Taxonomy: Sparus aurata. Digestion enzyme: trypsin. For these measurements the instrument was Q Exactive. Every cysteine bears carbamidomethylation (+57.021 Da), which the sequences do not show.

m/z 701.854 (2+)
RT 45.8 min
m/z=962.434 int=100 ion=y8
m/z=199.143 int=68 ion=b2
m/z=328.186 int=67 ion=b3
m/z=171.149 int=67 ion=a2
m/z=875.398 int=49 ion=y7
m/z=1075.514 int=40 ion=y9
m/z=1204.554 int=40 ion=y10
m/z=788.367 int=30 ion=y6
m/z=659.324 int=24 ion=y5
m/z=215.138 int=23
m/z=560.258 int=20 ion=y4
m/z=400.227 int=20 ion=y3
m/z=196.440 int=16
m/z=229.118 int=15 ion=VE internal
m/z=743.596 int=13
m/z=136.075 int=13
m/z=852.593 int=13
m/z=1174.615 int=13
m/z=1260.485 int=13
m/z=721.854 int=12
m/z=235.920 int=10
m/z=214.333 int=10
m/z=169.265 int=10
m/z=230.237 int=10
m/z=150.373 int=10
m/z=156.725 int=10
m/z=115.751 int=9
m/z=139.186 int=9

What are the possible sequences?
VVEISSEVCPQR [near certain]

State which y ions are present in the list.
y3, y4, y5, y6, y7, y8, y9 and y10.

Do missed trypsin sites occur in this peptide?
It has none.

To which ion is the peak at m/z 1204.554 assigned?
mz=1204.554; ion=y10; description=the last 10 residues (EISSEVCPQR), charge 1+

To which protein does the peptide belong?
Interferon-induced protein 35 (IFI35, A0A671X926), residues 204 to 215.